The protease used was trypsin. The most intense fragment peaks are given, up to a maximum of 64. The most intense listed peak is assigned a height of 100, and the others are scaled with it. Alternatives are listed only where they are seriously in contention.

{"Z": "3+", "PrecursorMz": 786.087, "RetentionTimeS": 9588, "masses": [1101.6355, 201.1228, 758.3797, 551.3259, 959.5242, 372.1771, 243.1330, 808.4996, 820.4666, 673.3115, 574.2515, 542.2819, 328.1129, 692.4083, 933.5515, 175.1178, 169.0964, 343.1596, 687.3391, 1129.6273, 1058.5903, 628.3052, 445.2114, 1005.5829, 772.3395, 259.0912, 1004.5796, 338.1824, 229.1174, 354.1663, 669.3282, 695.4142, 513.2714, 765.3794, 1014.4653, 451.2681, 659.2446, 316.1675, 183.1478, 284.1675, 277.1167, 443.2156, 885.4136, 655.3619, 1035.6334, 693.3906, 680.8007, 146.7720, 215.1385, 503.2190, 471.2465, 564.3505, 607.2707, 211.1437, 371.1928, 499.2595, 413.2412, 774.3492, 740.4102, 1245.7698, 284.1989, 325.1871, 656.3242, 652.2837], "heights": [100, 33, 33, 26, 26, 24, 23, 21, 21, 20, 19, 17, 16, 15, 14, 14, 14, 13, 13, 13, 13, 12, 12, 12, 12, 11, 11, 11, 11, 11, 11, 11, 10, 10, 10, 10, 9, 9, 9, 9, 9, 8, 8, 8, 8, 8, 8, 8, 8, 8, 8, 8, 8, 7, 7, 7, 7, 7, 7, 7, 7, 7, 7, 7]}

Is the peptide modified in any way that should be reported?
No, none.

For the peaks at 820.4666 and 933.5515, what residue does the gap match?
Between the peaks lies a gap of 113.0849, matching leucine or isoleucine (L/I), for which the residue mass is 113.0841.

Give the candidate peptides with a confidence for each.
DLDGEELLEQLPALQQLLYR (prob. 99%)

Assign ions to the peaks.
175.1178 y1 | 338.1824 y2 | 451.2681 y3 | 564.3505 y4 | 692.4083 y5 | 820.4666 y6 | 933.5515 y7 | 1004.5796 y8 | 1101.6355 y9 | 551.3259 y9^2 | 229.1174 b2 | 659.2446 b6 | 772.3395 b7 | 885.4136 b8 | 1014.4653 b9 | 201.1228 a2 | 354.1663 internal EEL-H2O | 371.1928 internal LEQ | 372.1771 internal EEL | 1005.5829 y8 13C

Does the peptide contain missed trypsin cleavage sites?
No missed sites.

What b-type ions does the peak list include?
b2, b6, b7, b8 and b9.

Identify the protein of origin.
Putative clathrin assembly protein At2g01600 (At2g01600, Q8LBH2), residues 182 to 201 (other genes whose proteins hold it: 3).